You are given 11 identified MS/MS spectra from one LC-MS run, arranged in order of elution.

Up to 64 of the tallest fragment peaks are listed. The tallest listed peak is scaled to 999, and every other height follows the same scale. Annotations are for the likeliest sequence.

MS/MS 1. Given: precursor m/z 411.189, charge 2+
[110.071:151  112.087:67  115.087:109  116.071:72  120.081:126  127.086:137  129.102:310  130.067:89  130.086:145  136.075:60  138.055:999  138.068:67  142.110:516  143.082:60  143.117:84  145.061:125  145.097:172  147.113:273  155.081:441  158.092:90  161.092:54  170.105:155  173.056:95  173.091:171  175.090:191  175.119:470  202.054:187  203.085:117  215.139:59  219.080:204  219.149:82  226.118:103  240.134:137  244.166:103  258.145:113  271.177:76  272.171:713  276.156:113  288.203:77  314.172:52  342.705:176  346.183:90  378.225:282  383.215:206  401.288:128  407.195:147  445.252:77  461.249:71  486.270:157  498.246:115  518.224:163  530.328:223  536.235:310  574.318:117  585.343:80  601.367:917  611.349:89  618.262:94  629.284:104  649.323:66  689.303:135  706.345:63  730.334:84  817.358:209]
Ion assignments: {"y1": 147.113, "y2": 276.156, "y3": 407.195, "y4": 536.235, "y5": 649.323, "y6": 706.345, "b2": 173.056, "y1-H2O": 129.102, "y1-NH3": 130.086, "y4-H2O": 518.224, "a2": 145.061, "a3": 258.145}
Match: DGLEMEK
Estimated probability: 90%
Molecular formula: C33H56N8O14S | Monoisotopic mass: 820.3637 Da | Explained intensity: 17% | Stretches of unproven order: none

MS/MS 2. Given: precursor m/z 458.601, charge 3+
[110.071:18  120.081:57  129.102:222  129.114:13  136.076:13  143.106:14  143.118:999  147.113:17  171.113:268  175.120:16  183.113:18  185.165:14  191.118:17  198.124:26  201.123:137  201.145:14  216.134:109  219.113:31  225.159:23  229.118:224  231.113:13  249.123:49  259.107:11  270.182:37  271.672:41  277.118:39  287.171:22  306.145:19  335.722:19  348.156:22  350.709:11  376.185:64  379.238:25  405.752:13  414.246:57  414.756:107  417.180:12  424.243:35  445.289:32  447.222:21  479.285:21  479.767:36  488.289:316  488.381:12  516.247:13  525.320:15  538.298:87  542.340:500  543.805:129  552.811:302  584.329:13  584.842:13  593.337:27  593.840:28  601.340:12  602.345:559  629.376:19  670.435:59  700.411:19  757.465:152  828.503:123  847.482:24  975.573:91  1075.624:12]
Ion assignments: {"y1": 147.113, "y4": 445.289, "y5": 542.340, "y5^2+": 271.672, "y6": 670.435, "y6^2+": 335.722, "y7": 757.465, "y7^2+": 379.238, "y8": 828.503, "y8^2+": 414.756, "y9": 975.573, "y9^2+": 488.289, "y10^2+": 552.811, "y11^2+": 602.345, "b2": 171.113, "b3": 270.182, "y1-H2O": 129.102, "y8-H2O^2+": 405.752, "y9-H2O^2+": 479.285, "y10-H2O^2+": 543.805, "y11-H2O^2+": 593.337, "a2": 143.118, "FA-CO internal": 191.118, "SK-H2O internal": 198.124, "VE-CO internal": 201.123, "SK internal": 216.134, "FA internal": 219.113, "VE internal": 229.118, "EF-CO internal": 249.123, "EF-H2O internal": 259.107, "EF internal": 277.118, "ASK internal": 287.171, "FAS internal": 306.145, "EFA internal": 348.156, "VEF internal": 376.185, "VEFA internal": 447.222, "immonium F": 120.081, "immonium R": 129.114, "y11-H2O^2+ isotope": 593.840}
Match: GIVEFASKPAARK
Estimated probability: 99%
Molecular formula: C62H104N18O17 | Monoisotopic mass: 1372.7827 Da | Explained intensity: 90% | Stretches of unproven order: G1-I2, A10-R12

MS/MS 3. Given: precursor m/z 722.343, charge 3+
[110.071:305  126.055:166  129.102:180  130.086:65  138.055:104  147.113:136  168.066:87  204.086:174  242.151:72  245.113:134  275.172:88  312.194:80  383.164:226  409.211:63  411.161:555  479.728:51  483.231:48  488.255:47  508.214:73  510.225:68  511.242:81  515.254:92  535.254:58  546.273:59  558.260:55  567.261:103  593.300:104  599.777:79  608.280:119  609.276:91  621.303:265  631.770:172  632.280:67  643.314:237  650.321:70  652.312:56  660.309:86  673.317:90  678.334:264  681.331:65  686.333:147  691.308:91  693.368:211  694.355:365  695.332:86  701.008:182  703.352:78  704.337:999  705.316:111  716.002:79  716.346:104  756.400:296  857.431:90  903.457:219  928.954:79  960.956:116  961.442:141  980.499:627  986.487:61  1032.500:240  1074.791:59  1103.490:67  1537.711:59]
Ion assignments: {"y2": 245.113, "y5": 515.254, "y6": 643.314, "y7": 756.400, "y8": 903.457, "y9": 1032.500, "b7": 857.431, "b8": 986.487, "b9^2+": 567.261, "b10^2+": 631.770, "b11^2+": 705.316, "b16^2+": 960.956, "b9-H2O^2+": 558.260, "prec-CH4SO^3+": 701.008, "prec-H2O^3+": 716.346}
Match: RKPMSQEEM[Oxidation]EFIQRGGPE
Estimated probability: 90%
Molecular formula: C90H145N27O31S2 | Monoisotopic mass: 2164.0041 Da | Explained intensity: 23% | Stretches of unproven order: R1-E7, R14-G16, P17-E18

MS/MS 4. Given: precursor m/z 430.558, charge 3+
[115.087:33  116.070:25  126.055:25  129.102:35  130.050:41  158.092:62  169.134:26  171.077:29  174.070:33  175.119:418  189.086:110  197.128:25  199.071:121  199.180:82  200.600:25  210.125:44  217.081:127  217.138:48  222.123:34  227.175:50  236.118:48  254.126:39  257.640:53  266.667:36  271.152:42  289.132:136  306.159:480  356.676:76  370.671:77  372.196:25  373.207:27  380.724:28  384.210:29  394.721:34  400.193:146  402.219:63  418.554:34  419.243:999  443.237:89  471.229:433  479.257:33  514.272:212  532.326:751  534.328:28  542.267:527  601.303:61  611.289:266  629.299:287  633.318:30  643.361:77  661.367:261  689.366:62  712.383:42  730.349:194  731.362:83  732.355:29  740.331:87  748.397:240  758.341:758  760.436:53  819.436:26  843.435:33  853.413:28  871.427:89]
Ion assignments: {"y1": 175.119, "y2": 306.159, "y3": 419.243, "y3^2+": 210.125, "y4": 532.326, "y4^2+": 266.667, "y5": 661.367, "y6": 748.397, "y7": 819.436, "b2": 271.152, "b3": 400.193, "b3^2+": 200.600, "b4": 471.229, "b4^2+": 236.118, "b5": 542.267, "b6": 629.299, "b7": 758.341, "b8": 871.427, "y1-NH3": 158.092, "y2-NH3": 289.132, "y3-NH3": 402.219, "y5-H2O": 643.361, "b2-NH3": 254.126, "b6-H2O": 611.289, "b7-H2O": 740.331, "b7-H2O^2+": 370.671, "b8-H2O": 853.413, "a3": 372.196, "a4": 443.237, "a5": 514.272, "a6": 601.303, "a7": 730.349, "a8": 843.435, "SE-CO internal": 189.086, "SE-H2O internal": 199.071, "LL-CO internal": 199.180, "SE internal": 217.081, "LL internal": 227.175}
Match: NREAASELLMR
Estimated probability: 99%
Molecular formula: C52H92N18O18S | Monoisotopic mass: 1288.6558 Da | Explained intensity: 88% | From protein: Spectrin beta chain, non-erythrocytic 1 (Sptbn1, Q62261) | Stretches of unproven order: N1-R2

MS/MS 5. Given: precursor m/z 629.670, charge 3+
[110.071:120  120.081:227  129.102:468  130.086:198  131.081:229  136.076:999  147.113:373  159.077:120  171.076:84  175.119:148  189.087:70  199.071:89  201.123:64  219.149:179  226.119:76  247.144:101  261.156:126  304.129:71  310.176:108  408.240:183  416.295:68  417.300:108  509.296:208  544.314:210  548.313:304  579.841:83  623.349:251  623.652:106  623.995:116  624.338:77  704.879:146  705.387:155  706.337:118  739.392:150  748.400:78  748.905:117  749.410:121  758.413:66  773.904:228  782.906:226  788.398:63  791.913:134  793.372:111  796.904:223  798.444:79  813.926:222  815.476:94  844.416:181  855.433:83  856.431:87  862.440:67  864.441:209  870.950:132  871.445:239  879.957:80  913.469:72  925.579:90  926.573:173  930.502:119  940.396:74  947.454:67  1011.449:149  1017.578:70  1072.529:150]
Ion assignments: {"y1": 147.113, "y2": 261.156, "y2^2+": 131.081, "y7": 815.476, "y7^2+": 408.240, "y8": 930.502, "y15^3+": 548.313, "b8": 844.416, "b10": 1072.529, "b14^2+": 749.410, "b15^2+": 813.926, "b16^2+": 870.950, "y1-H2O": 129.102, "y1-NH3": 130.086, "y7-NH3": 798.444, "y8-NH3": 913.469, "b16-NH3^2+": 862.440, "prec-NH3^3+": 623.995, "b16^2+ isotope": 871.445}
Match: EDTRLATGLDGVRIENK
Estimated probability: 90%
Molecular formula: C78H135N25O29 | Monoisotopic mass: 1885.9858 Da | Explained intensity: 35% | From protein: Opioid binding protein/cell adhesion molecule-like (Opcml, G5E8G3) | Stretches of unproven order: E1-D2, T3-G8, G11-I14

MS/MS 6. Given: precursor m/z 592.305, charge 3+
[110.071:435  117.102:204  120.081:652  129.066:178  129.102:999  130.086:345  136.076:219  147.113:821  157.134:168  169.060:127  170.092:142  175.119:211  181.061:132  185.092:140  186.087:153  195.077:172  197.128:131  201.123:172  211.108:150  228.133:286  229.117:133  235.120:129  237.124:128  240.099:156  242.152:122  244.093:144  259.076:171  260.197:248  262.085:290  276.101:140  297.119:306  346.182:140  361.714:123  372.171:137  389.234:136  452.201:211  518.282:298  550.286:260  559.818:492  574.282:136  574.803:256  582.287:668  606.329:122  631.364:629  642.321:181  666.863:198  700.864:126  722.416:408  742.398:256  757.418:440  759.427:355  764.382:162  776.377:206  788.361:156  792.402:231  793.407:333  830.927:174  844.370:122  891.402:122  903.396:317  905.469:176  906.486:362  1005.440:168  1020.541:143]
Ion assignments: {"y1": 147.113, "y2": 260.197, "y3": 389.234, "y4": 518.282, "y5": 631.364, "y6": 759.427, "y11^2+": 700.864, "y12^2+": 757.418, "y13^2+": 830.927, "b2": 262.085, "b6": 788.361, "b7": 903.396, "b7^2+": 452.201, "y1-H2O": 129.102, "y1-NH3": 130.086, "y6-NH3": 742.398}
Match: NM[Oxidation]IREQDLQLEELK
Estimated probability: 99%
Molecular formula: C74H127N21O27S | Monoisotopic mass: 1773.8931 Da | Explained intensity: 36% | From protein: General vesicular transport factor p115 (Uso1, Q9Z1Z0) | Stretches of unproven order: R4-Q6

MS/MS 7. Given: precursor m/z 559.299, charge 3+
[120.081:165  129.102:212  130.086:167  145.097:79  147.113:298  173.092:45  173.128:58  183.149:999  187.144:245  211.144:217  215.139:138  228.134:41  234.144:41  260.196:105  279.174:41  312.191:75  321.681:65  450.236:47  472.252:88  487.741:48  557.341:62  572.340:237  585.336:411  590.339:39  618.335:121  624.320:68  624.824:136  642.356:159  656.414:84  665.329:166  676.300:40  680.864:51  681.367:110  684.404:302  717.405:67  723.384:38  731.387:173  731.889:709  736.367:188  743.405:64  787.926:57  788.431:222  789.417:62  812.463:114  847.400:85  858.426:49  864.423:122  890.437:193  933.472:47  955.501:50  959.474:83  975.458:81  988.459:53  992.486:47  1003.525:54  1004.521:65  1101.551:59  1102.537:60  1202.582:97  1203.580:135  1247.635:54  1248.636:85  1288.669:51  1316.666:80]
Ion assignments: {"y5": 642.356, "y5^2+": 321.681, "y6": 743.405, "y7": 858.426, "y8": 959.474, "y13^2+": 731.889, "b6": 618.335, "b7": 717.405, "b9": 933.472, "a6": 590.339, "immonium F": 120.081}
Match: GRGFSIVTDTPELQR
Estimated probability: 90%
Molecular formula: C72H118N22O24 | Monoisotopic mass: 1674.8689 Da | Explained intensity: 19% | Stretches of unproven order: G1-R2, G3-I6, P11-R15

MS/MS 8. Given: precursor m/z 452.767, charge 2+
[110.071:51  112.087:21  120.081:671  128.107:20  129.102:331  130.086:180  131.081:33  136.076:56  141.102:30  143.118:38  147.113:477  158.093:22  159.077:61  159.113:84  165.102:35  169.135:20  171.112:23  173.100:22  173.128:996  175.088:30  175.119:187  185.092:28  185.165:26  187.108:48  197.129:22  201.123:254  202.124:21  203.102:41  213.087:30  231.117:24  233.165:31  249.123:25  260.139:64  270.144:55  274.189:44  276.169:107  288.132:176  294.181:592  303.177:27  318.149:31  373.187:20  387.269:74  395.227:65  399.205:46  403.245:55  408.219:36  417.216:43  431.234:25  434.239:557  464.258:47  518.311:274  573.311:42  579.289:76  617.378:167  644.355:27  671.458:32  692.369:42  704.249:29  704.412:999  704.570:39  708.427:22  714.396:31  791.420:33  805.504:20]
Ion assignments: {"y1": 175.119, "y2": 274.189, "y3": 387.269, "y4": 518.311, "y5": 617.378, "y6": 704.412, "b2": 201.123, "y1-NH3": 158.093, "b3-H2O": 270.144, "a2": 173.128, "SVM internal": 318.149, "LSVM internal": 431.234, "immonium R-NH3": 112.087, "b2 isotope": 202.124}
Match: SLSVMLVR
Estimated probability: 99%
Molecular formula: C39H73N11O11S | Monoisotopic mass: 903.5212 Da | Explained intensity: 40% | Stretches of unproven order: S1-L2

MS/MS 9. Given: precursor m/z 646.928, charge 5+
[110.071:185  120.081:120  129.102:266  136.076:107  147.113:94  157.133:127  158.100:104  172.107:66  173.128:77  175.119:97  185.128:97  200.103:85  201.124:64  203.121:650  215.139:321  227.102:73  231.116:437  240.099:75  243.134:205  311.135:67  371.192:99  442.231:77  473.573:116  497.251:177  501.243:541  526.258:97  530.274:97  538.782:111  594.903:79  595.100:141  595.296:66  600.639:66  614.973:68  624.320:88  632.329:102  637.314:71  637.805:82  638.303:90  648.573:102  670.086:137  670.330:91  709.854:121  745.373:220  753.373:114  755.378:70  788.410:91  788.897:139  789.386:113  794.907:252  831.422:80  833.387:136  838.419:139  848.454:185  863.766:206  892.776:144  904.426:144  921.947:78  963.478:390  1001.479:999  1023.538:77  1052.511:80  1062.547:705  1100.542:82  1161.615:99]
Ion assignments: {"y1": 175.119, "y7": 833.387, "y8": 904.426, "y9": 1001.479, "y9^2+": 501.243, "y10": 1100.542, "y24^3+": 863.766, "y25^3+": 892.776, "b2": 243.134, "b3": 371.192, "b4": 442.231, "a2": 215.139, "immonium H": 110.071, "immonium F": 120.081}
Match: LEQALSPEVLELRNESGGHAVPAGSETHFR
Estimated probability: 90%
Molecular formula: C139H220N42O47 | Monoisotopic mass: 3229.6116 Da | Explained intensity: 32% | From protein: BolA-like protein 1 (Bola1, Q9D8S9) | Stretches of unproven order: L1-E2, P7-A20, G24-F29

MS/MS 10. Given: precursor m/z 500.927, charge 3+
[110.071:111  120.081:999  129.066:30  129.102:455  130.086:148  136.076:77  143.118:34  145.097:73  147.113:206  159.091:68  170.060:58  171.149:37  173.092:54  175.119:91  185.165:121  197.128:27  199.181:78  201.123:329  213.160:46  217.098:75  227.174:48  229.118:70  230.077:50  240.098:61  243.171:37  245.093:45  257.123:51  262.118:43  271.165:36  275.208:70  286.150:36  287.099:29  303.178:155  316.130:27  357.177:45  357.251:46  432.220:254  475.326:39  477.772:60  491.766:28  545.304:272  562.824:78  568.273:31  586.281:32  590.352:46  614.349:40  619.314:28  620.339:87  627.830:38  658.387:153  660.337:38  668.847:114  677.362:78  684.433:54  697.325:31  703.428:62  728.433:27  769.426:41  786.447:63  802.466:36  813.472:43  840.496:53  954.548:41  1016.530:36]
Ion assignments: {"y1": 175.119, "y2": 303.178, "y3": 432.220, "y4": 545.304, "y5": 658.387, "y6": 786.447, "y8": 1016.530, "b2": 229.118, "b3": 357.177, "b5": 586.281, "y2-NH3": 286.150, "y6-NH3": 769.426, "y10-H2O^2+": 627.830, "b5-H2O": 568.273, "a2": 201.123}
Match: DIQQTEQLIEQR
Estimated probability: 99%
Molecular formula: C62H105N19O24 | Monoisotopic mass: 1499.7580 Da | Explained intensity: 28% | From protein: Nesprin-1 (Syne1, Q6ZWR6) | Stretches of unproven order: D1-I2

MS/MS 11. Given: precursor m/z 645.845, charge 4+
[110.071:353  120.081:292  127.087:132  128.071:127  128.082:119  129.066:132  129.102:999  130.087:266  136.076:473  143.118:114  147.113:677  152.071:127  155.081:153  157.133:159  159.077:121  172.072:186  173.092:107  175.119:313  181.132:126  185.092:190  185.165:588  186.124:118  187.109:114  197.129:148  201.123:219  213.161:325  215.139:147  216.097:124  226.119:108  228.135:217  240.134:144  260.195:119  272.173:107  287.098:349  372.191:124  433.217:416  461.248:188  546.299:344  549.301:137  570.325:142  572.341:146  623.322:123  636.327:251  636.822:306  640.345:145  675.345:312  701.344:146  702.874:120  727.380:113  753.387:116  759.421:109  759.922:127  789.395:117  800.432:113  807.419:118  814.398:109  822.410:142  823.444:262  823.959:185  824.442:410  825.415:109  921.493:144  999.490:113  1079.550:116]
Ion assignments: {"y1": 175.119, "y4": 433.217, "y5": 546.299, "y6": 675.345, "b2": 228.135, "b10^2+": 570.325, "b12^2+": 702.874, "b13^2+": 759.421, "b14^2+": 823.444, "b14^3+": 549.301, "immonium H": 110.071, "b13^2+ isotope": 759.922}
Match: INKIENISNLHQLQM[Oxidation]LELGSNR
Estimated probability: 90%
Molecular formula: C109H186N34O36S | Monoisotopic mass: 2579.3490 Da | Explained intensity: 21% | From protein: Protein phosphatase 1 regulatory subunit 7 (Ppp1r7, Q3UM45) | Stretches of unproven order: I1-N2, K3-L10, H11-Q12, M15-L16, G19-N21

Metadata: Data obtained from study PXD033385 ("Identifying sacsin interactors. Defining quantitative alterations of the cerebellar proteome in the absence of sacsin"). Organisms in this study: Homo sapiens and Mus musculus. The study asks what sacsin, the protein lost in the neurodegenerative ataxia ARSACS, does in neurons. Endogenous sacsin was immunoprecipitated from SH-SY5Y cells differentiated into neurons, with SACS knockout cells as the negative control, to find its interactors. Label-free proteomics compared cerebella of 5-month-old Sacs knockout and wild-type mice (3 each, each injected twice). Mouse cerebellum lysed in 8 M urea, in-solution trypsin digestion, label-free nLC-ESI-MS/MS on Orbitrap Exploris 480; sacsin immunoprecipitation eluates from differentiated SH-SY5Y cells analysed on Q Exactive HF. Cleavage enzyme: trypsin. Fragmentation type: HCD.